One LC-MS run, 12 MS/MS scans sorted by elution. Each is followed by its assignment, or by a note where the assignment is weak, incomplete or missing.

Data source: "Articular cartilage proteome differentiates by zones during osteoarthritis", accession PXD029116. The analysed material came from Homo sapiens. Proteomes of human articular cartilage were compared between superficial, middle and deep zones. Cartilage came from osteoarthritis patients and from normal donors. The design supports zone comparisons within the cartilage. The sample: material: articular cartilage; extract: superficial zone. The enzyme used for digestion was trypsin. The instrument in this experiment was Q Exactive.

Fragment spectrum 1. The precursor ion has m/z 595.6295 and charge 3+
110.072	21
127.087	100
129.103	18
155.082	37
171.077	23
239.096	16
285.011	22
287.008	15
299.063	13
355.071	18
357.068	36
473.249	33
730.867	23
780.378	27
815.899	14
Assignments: immonium H at 110.072 | a2 at 127.087 | b2 at 155.082 | internal-P[Oxidation]G at 171.077 | y4 at 473.249 | y14++ at 730.867 | y7 at 780.378 | y16++ at 815.899
Leading candidate: GPP[Oxidation]GPP[Oxidation]GKDGLP[Oxidation]GHP[Oxidation]GQR
Posterior probability: 35%

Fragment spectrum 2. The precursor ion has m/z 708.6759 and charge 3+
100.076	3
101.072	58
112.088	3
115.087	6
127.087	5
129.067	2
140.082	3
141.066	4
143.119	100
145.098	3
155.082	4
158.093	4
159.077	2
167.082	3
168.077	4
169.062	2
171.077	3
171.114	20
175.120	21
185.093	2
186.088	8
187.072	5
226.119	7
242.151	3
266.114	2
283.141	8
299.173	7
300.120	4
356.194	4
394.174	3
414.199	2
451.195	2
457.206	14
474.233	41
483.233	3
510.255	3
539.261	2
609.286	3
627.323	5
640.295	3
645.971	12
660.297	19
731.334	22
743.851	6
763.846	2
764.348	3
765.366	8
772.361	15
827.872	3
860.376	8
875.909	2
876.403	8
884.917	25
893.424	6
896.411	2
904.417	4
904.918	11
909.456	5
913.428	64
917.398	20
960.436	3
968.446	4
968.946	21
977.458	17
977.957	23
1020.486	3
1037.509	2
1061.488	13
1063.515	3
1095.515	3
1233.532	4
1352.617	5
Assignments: -
Leading candidate: no peptide assigned

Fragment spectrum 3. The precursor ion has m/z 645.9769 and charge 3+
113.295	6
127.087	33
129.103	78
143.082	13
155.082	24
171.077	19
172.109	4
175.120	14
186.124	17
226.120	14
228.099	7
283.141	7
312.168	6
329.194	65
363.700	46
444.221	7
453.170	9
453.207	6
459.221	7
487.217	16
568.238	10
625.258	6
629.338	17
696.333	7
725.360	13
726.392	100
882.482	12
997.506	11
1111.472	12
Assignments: -
Leading candidate: unassigned

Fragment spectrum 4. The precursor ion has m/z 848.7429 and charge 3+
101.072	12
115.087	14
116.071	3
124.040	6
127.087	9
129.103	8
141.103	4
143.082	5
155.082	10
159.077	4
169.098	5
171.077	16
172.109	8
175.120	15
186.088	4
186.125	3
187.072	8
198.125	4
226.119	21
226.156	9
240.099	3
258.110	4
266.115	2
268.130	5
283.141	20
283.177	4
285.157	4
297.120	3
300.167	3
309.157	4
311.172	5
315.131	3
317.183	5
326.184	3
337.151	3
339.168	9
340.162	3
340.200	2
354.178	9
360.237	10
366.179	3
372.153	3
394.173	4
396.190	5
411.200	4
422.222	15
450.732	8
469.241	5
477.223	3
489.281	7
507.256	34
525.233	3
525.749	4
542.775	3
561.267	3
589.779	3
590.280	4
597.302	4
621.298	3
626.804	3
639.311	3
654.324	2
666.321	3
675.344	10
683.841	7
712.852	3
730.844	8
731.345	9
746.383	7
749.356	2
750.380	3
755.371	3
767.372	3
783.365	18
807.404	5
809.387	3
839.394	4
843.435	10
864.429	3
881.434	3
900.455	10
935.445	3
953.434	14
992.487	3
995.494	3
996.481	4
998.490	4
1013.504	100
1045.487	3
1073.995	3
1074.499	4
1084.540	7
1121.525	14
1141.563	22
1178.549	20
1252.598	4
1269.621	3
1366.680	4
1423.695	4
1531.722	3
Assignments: immonium Q at 101.072 | internal-GP-CO at 127.087 | internal-PA-CO at 141.103 | internal-P[Oxidation]G-CO at 143.082 | internal-GP at 155.082 | a2 at 159.077 | internal-PA at 169.098 | internal-P[Oxidation]G at 171.077 | y3-NH3++ at 172.109 | y1 at 175.120 | internal-QG at 186.088 | internal-KG at 186.125 | b2 at 187.072 | internal-PQ-CO at 198.125 | internal-PQ at 226.119 | internal-PK at 226.156 | internal-EQ-H2O at 240.099 | internal-EQ at 258.110 | internal-P[Oxidation]GP at 268.130 | internal-QGP at 283.141 | internal-GPK at 283.177 | b3-H2O at 297.120 | b3 at 315.131 | internal-P[Oxidation]GPA at 339.168 | internal-GPQG at 340.162 | internal-GPKG at 340.200 | internal-AGPQ at 354.178 | y3 at 360.237 | b4 at 372.153 | internal-P[Oxidation]GPAG at 396.190 | y8++ at 422.222 | y9++ at 450.732 | b10++ at 477.223 | y4 at 489.281 | y10++ at 507.256 | internal-P[Oxidation]GPAGE at 525.233 | b11++ at 525.749 | y11++ at 542.775 | b12++ at 561.267 | b13++ at 589.779 | b13++ M+1 at 590.280 | b6 at 597.302 | y13-NH3++ at 626.804 | b7 at 654.324 | y6 at 675.344 | y14++ at 683.841 | b16++ at 730.844 | b16++ M+1 at 731.345 | y7 at 746.383 | a8 at 755.371 | b8 at 783.365 | y8 at 843.435 | y19++ at 881.434 | y9 at 900.455 | b21++ at 935.445 | b10 at 953.434 | y10-H2O at 995.494 | y10-NH3 at 996.481 | y10 at 1013.504 | y11 at 1084.540 | b12 at 1121.525 | y12 at 1141.563 | b13 at 1178.549 | y13-NH3 at 1252.598 | y13 at 1269.621 | y14 at 1366.680 | y15 at 1423.695 | b17 at 1531.722
Leading candidate: GEQGPKGEP[Oxidation]GPAGPQGAP[Oxidation]GPAGEEGKR
Posterior probability: 75%

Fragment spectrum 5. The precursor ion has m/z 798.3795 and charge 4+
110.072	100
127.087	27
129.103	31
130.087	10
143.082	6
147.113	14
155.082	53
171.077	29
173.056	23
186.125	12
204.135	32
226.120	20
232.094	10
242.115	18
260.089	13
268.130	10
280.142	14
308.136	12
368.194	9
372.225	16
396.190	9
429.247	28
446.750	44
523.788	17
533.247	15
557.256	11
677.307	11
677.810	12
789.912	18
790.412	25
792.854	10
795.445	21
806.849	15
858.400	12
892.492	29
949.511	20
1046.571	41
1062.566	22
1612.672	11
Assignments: immonium H at 110.072 | internal-PG-CO at 127.087 | y1-H2O at 129.103 | y1-NH3 at 130.087 | internal-P[Oxidation]G-CO at 143.082 | y1 at 147.113 | internal-PG at 155.082 | internal-P[Oxidation]G at 171.077 | b2 at 173.056 | y2-H2O at 186.125 | y2 at 204.135 | internal-GAP at 226.120 | a3 at 232.094 | internal-GSP at 242.115 | b3 at 260.089 | internal-GPP[Oxidation] at 268.130 | y4 at 372.225 | internal-P[Oxidation]GAPG at 396.190 | y5 at 429.247 | y10++ at 446.750 | y12++ at 523.788 | internal-P[Oxidation]GAPGH at 533.247 | b12++ at 557.256 | y18++ at 789.912 | y18++ M+1 at 790.412 | y9 at 795.445 | b18++ at 806.849 | y10 at 892.492 | y11 at 949.511 | y12 at 1046.571
Leading candidate: DGSPGGKGDRGENGSP[Oxidation]GAP[Oxidation]GAPGHPGPP[Oxidation]GPVGPAGK
Posterior probability: 15%
Also possible: DGSPGGKGDRGENGSP[Oxidation]GAPGAP[Oxidation]GHPGPP[Oxidation]GPVGPAGK - 15%

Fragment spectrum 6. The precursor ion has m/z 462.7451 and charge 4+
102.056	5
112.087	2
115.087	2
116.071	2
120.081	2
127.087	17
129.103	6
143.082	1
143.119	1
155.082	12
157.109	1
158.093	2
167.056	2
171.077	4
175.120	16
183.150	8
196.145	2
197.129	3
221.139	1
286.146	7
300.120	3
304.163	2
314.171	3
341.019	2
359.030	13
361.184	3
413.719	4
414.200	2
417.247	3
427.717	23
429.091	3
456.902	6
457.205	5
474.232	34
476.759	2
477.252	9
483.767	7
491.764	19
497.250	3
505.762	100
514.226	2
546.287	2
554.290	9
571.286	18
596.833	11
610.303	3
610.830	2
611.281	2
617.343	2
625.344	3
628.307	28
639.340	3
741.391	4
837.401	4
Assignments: immonium E at 102.056 | immonium R-NH3 at 112.087 | internal-GP-CO at 127.087 | internal-P[Oxidation]G-CO at 143.082 | internal-GP at 155.082 | y1-H2O at 157.109 | y1-NH3 at 158.093 | internal-P[Oxidation]G at 171.077 | y1 at 175.120 | b4++ at 221.139 | y5++ at 286.146 | internal-GEP[Oxidation] at 300.120 | y2 at 304.163 | b6++ at 314.171 | y3 at 361.184 | b9++ at 427.717 | y4-NH3 at 457.205 | y4 at 474.232 | b10++ at 477.252 | b11-NH3++ at 497.250 | b11++ at 505.762 | b12++ at 554.290 | y5 at 571.286 | b6-NH3 at 610.303 | b13++ at 610.830 | y6-NH3 at 611.281 | y6 at 628.307 | b14++ at 639.340 | y7 at 741.391 | b9-NH3 at 837.401
Leading candidate: RGARGEP[Oxidation]GGVGPIGPP[Oxidation]GER
Posterior probability: 70%

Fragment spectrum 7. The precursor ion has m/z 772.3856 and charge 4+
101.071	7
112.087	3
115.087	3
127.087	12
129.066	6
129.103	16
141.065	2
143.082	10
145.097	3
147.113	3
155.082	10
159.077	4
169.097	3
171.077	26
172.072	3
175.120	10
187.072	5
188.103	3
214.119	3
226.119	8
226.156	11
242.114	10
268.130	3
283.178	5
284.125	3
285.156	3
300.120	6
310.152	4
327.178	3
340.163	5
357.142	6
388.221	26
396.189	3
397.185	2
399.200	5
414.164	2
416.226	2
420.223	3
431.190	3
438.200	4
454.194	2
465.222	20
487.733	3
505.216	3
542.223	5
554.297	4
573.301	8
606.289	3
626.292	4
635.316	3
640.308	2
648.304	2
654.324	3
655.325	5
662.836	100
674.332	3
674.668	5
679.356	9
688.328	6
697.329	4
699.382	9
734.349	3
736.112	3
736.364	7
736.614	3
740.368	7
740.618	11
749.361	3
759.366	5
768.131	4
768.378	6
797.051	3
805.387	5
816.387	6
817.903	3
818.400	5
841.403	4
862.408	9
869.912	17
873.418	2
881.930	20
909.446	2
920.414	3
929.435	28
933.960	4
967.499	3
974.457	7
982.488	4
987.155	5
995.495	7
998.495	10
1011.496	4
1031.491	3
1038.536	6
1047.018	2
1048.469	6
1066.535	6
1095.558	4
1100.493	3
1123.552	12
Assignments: a2 at 101.071 | immonium R-NH3 at 112.087 | internal-GP-CO at 127.087 | b2 at 129.066 | internal-P[Oxidation]G-CO at 143.082 | internal-GP at 155.082 | internal-GE-CO at 159.077 | internal-P[Oxidation]G at 171.077 | internal-NG at 172.072 | y1 at 175.120 | internal-GE at 187.072 | a3 at 214.119 | internal-AGP at 226.119 | internal-PK at 226.156 | b3 at 242.114 | internal-GPK at 283.178 | y6-NH3++ at 285.156 | internal-P[Oxidation]GE at 300.120 | internal-P[Oxidation]GR at 327.178 | internal-GEP[Oxidation]G at 357.142 | y4-NH3 at 399.200 | y4 at 416.226 | internal-P[Oxidation]GRP[Oxidation]GE at 626.292 | y13-NH3++ at 654.324 | y20+++ at 655.325 | y13++ at 662.836 | y21+++ at 674.332 | y21+++ M+1 at 674.668 | y7 at 699.382 | y31++++ at 740.368 | y31++++ M+1 at 740.618 | parent-NH3++++ at 768.131 | parent-NH3++++ M+1 at 768.378 | y17++ at 841.403 | y18++ at 869.912 | b20-NH3++ at 873.418 | b20++ at 881.930 | y19++ at 933.960 | a11 at 967.499 | y20++ at 982.488 | b11 at 995.495 | y10 at 998.495 | a12 at 1038.536 | b12 at 1066.535 | a13 at 1095.558 | b13 at 1123.552
Leading candidate: GAP[Oxidation]GERGPSGLAGPKGANGDP[Oxidation]GRP[Oxidation]GEP[Oxidation]GLP[Oxidation]GAR
Posterior probability: 35%

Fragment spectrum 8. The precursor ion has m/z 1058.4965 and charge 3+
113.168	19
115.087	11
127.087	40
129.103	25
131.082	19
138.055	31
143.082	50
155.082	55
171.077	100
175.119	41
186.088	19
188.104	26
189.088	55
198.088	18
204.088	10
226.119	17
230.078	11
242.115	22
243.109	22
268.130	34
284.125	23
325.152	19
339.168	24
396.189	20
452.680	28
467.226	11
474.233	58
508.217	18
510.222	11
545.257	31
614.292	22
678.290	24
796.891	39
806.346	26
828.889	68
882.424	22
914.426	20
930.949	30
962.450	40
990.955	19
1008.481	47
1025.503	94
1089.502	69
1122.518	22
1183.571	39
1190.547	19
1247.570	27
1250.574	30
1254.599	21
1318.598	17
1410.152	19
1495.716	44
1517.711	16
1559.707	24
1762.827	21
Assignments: y1 at 175.119 | b3 at 186.088 | internal-AGP at 226.119 | internal-AGP[Oxidation] at 242.115 | b4 at 243.109 | internal-P[Oxidation]GP at 268.130 | internal-GP[Oxidation]P[Oxidation] at 284.125 | internal-GPP[Oxidation]G at 325.152 | internal-AGPP[Oxidation] at 339.168 | internal-PP[Oxidation]GAAG at 467.226 | y4 at 474.233 | b7-H2O at 508.217 | internal-P[Oxidation]P[Oxidation]GPE at 510.222 | y10++ at 545.257 | y6-CH4SO at 614.292 | y6 at 678.290 | y17-CH4SO++ at 796.891 | y7 at 806.346 | y17++ at 828.889 | y20++ at 962.450 | y21++ at 990.955 | y10-CH4SO at 1025.503 | y10 at 1089.502 | b14 at 1122.518 | y12-CH4SO at 1183.571 | y11 at 1190.547 | y12 at 1247.570 | b16 at 1250.574 | y13 at 1318.598 | y16-CH4SO at 1495.716 | b19 at 1517.711 | y16 at 1559.707
Leading candidate: GGAGP[Oxidation]P[Oxidation]GPEGGKGAAGPP[Oxidation]GPP[Oxidation]GAAGTP[Oxidation]GLQGM[Oxidation]P[Oxidation]GER
Posterior probability: 25%
Also possible: GGAGPP[Oxidation]GP[Oxidation]EGGKGAAGPP[Oxidation]GPP[Oxidation]GAAGTP[Oxidation]GLQGM[Oxidation]P[Oxidation]GER - 10%

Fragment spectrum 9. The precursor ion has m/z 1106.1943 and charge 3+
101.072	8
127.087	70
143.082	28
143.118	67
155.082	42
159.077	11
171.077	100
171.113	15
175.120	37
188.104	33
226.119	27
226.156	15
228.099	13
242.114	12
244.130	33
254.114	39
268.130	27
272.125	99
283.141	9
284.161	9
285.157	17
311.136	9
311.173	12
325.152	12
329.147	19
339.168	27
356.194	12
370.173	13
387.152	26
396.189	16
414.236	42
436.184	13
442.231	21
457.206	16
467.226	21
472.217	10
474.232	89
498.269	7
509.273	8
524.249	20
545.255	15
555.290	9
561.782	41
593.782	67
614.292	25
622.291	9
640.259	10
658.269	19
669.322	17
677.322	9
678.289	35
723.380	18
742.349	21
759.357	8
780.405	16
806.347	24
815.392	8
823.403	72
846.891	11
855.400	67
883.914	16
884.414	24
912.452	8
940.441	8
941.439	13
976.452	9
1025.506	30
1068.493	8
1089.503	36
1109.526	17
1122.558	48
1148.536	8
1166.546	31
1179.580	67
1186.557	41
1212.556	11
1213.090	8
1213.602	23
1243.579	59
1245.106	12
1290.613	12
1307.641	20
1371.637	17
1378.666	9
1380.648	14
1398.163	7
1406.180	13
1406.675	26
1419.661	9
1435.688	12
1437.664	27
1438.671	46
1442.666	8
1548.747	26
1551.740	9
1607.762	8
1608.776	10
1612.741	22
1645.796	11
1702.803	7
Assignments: immonium Q at 101.072 | a2 at 143.118 | b2 at 171.113 | y1 at 175.120 | internal-GPA at 226.119 | internal-SGP at 242.114 | internal-P[Oxidation]GT-H2O at 254.114 | internal-GPP[Oxidation] at 268.130 | internal-P[Oxidation]GT at 272.125 | internal-QGP at 283.141 | b3 at 284.161 | y5++ at 311.136 | internal-GPP[Oxidation]G at 325.152 | internal-GTP[Oxidation]G at 329.147 | internal-AGPP[Oxidation] at 339.168 | internal-GLQG at 356.194 | internal-P[Oxidation]GAQ at 370.173 | internal-P[Oxidation]GTD at 387.152 | internal-QGPP[Oxidation] at 396.189 | a5 at 414.236 | b5 at 442.231 | y4-NH3 at 457.206 | internal-PP[Oxidation]GAQ at 467.226 | y4 at 474.232 | internal-PKGASG at 498.269 | internal-PP[Oxidation]GLQ at 509.273 | internal-PP[Oxidation]GAQG at 524.249 | y10++ at 545.255 | y11-CH4SO++ at 561.782 | y11++ at 593.782 | y6-CH4SO at 614.292 | y12++ at 622.291 | y13-H2O++ at 677.322 | y6 at 678.289 | y7-CH4SO at 742.349 | y7 at 806.347 | y17-CH4SO++ at 823.403 | y17-NH3++ at 846.891 | y17++ at 855.400 | y18++ at 883.914 | y18++ M+1 at 884.414 | y9-CH4SO at 912.452 | y9 at 976.452 | y10-CH4SO at 1025.506 | y10 at 1089.503 | y11-CH4SO at 1122.558 | y12-CH4SO at 1179.580 | y11 at 1186.557 | y12 at 1243.579 | y27++ at 1245.106 | y13-CH4SO at 1307.641 | y13 at 1371.637 | y15-CH4SO at 1435.688 | y14 at 1442.666 | y16-CH4SO at 1548.747 | b19 at 1607.762 | b19 M+1 at 1608.776 | y16 at 1612.741 | y17-CH4SO at 1645.796
Leading candidate: GLP[Oxidation]GTP[Oxidation]GTDGPKGASGPAGPP[Oxidation]GAQGPP[Oxidation]GLQGM[Oxidation]P[Oxidation]GER
Posterior probability: 70%

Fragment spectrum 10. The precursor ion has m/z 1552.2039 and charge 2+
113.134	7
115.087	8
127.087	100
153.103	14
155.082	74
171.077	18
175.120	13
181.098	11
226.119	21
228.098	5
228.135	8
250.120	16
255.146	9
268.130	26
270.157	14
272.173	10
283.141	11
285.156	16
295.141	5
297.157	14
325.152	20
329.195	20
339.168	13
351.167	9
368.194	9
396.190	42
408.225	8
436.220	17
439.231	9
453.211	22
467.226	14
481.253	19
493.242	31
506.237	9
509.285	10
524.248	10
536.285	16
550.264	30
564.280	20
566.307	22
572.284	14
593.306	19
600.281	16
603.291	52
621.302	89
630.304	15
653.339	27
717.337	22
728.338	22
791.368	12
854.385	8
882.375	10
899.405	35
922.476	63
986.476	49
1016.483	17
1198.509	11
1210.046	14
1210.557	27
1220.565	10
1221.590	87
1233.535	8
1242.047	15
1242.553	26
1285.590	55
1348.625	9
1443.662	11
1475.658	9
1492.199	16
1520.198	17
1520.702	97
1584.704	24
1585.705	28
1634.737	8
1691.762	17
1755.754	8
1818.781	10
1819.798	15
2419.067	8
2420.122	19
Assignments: a2 at 127.087 | b2 at 155.082 | internal-P[Oxidation]G at 171.077 | y1 at 175.120 | internal-PQ at 226.119 | internal-NP[Oxidation] at 228.098 | b3-H2O at 250.120 | y2-NH3 at 255.146 | b3 at 268.130 | y2 at 272.173 | internal-GPQ at 283.141 | a4 at 297.157 | b4 at 325.152 | y3 at 329.195 | internal-P[Oxidation]GPA at 339.168 | internal-P[Oxidation]GPQ at 396.190 | internal-PP[Oxidation]GPA at 436.220 | internal-P[Oxidation]GPQG at 453.211 | internal-P[Oxidation]GPAGA at 467.226 | b6 at 493.242 | b7 at 550.264 | a8 at 593.306 | internal-P[Oxidation]GPQGF at 600.281 | b8-H2O at 603.291 | b8 at 621.302 | y6 at 630.304 | y7 at 717.337 | b10 at 791.368 | y10 at 986.476 | b12 at 1016.483 | b14 at 1220.565 | y25-NH3++ at 1233.535 | y25++ at 1242.047 | y25++ M+1 at 1242.553 | y13 at 1285.590 | b15 at 1348.625 | y16 at 1584.704 | y16 M+1 at 1585.705 | y18 at 1755.754
Leading candidate: GPP[Oxidation]GPAGAP[Oxidation]GPQGFQGNP[Oxidation]GEP[Oxidation]GEP[Oxidation]GVSGP[Oxidation]MGPR
Posterior probability: 45%
Also possible: GPP[Oxidation]GPAGAP[Oxidation]GPQGFQGNP[Oxidation]GEP[Oxidation]GEP[Oxidation]GVSGPM[Oxidation]GPR - 25%

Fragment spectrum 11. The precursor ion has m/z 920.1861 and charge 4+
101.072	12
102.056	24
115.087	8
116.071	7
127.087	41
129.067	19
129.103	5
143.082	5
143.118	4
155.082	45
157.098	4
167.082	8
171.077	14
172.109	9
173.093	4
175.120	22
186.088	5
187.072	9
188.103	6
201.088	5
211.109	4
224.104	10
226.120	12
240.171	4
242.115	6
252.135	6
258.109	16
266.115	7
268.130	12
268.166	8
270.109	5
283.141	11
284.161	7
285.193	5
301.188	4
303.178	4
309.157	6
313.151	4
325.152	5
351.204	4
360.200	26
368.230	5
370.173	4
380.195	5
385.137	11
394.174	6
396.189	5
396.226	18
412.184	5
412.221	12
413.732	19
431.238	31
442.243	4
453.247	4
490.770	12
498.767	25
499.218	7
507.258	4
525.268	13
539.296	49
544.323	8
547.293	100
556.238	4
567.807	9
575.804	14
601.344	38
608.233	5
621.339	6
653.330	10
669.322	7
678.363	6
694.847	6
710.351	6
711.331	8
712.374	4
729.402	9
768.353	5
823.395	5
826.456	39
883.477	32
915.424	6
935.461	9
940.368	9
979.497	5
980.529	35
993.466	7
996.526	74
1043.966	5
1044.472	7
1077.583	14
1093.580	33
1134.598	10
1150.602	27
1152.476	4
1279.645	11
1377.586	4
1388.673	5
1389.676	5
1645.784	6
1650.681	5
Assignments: a2 at 101.072 | immonium E at 102.056 | internal-PG-CO at 127.087 | b2 at 129.067 | internal-P[Oxidation]G-CO at 143.082 | internal-PG at 155.082 | internal-P[Oxidation]G at 171.077 | internal-AE-CO at 173.093 | y1 at 175.120 | internal-QG at 186.088 | internal-GE at 187.072 | internal-AE at 201.088 | internal-PP[Oxidation] at 211.109 | internal-GPS-H2O at 224.104 | internal-PQ at 226.120 | internal-GPS at 242.115 | b3 at 258.109 | internal-GPP[Oxidation] at 268.130 | internal-PGL at 268.166 | internal-PGD at 270.109 | internal-QGP at 283.141 | y2 at 303.178 | internal-PSGA at 313.151 | internal-GPP[Oxidation]G at 325.152 | y3 at 360.200 | internal-PGDD at 385.137 | b5-H2O at 394.174 | internal-P[Oxidation]GPQ at 396.189 | internal-PGLQ at 396.226 | b5 at 412.184 | internal-KGEP at 412.221 | y8++ at 413.732 | y4 at 431.238 | y9++ at 442.243 | internal-PGLQG at 453.247 | y10++ at 498.767 | internal-PSGAEG at 499.218 | b6-H2O at 507.258 | b6 at 525.268 | y5 at 544.323 | y11++ at 547.293 | y12++ at 575.804 | y6 at 601.344 | b7 at 653.330 | b8 at 710.351 | y7-NH3 at 712.374 | y7 at 729.402 | b18++ at 823.395 | y8 at 826.456 | y9 at 883.477 | b11 at 935.461 | y10-NH3 at 979.497 | y10 at 996.526 | b23++ at 1043.966 | b23++ M+1 at 1044.472 | y11 at 1093.580 | y12 at 1150.602 | y13 at 1279.645 | b18 at 1645.784
Leading candidate: AGEPGLQGPAGPP[Oxidation]GEKGEPGDDGPSGAEGPP[Oxidation]GPQGLAGQR
Posterior probability: 65%

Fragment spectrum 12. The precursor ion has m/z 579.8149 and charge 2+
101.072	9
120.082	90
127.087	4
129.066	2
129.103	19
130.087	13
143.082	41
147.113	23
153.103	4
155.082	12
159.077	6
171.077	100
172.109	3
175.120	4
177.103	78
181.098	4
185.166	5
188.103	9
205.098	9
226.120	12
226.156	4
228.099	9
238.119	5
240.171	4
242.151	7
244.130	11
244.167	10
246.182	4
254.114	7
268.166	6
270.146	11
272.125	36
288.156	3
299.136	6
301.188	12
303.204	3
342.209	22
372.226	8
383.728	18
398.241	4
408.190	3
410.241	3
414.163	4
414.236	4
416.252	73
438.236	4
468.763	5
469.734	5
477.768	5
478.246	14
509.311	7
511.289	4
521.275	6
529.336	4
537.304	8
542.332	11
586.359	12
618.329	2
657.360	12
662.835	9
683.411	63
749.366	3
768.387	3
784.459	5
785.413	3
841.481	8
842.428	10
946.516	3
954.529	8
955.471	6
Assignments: immonium F at 120.082 | internal-PG-CO at 127.087 | y1-H2O at 129.103 | y1-NH3 at 130.087 | internal-P[Oxidation]G-CO at 143.082 | y1 at 147.113 | internal-PG at 155.082 | internal-GT at 159.077 | internal-P[Oxidation]G at 171.077 | a2 at 177.103 | b2 at 205.098 | y2 at 246.182 | internal-P[Oxidation]GT-H2O at 254.114 | internal-PGL at 268.166 | internal-P[Oxidation]GV at 270.146 | internal-P[Oxidation]GT at 272.125 | y3 at 303.204 | y7++ at 342.209 | y8-H2O++ at 383.728 | y4-H2O at 398.241 | y4 at 416.252 | internal-PGLP[Oxidation]G at 438.236 | y10-H2O++ at 468.763 | y10++ at 477.768 | y5 at 529.336 | internal-PGLP[Oxidation]GV at 537.304 | y6 at 586.359 | y7 at 683.411 | y8 at 784.459 | y9 at 841.481 | y10 at 954.529
Leading candidate: GFP[Oxidation]GTPGLP[Oxidation]GVK
Posterior probability: 90%